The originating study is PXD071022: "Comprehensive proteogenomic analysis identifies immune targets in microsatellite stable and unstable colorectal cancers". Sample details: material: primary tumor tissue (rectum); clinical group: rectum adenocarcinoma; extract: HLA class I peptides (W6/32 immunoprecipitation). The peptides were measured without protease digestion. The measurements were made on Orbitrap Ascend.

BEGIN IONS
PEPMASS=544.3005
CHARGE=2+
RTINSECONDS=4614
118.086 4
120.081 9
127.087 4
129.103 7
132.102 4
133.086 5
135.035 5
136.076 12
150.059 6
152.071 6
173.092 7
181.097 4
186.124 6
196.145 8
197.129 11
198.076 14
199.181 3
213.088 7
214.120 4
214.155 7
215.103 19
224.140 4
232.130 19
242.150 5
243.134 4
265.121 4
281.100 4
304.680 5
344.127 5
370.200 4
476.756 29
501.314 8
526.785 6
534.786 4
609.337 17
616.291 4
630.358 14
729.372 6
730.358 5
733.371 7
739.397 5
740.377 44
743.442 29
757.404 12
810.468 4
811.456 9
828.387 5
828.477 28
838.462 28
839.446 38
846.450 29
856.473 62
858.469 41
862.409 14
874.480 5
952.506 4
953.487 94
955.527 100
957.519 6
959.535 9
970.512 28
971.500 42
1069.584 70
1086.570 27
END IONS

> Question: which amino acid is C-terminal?
Valine, symbol V.

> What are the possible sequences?
  QLIRDMVNV - 99%

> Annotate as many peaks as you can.
m/z 953.487: b8-NH3
m/z 856.473: b7
m/z 740.377: b6-NH3
m/z 839.446: b7-NH3
m/z 476.756: b8-H2O++
m/z 846.450: y7
m/z 828.477: a7
m/z 970.512: b8
m/z 838.462: b7-H2O
m/z 215.103: y2-NH3
m/z 232.130: y2
m/z 609.337: b5-NH3
m/z 757.404: b6
m/z 959.535: y8
m/z 214.155: a2
m/z 733.371: y6
m/z 242.150: b2
m/z 739.397: b6-H2O
m/z 304.680: b5-H2O++
m/z 224.140: b2-H2O
m/z 118.086: y1
m/z 952.506: b8-H2O
m/z 214.120: y2-H2O
m/z 370.200: b6-H2O++
Likely co-fragmented peptide: MPDLENRVL (2+), giving y1 132.102, b3 344.127, y4 501.314, y5 630.358, y6 743.442, y7 858.469, y8 955.527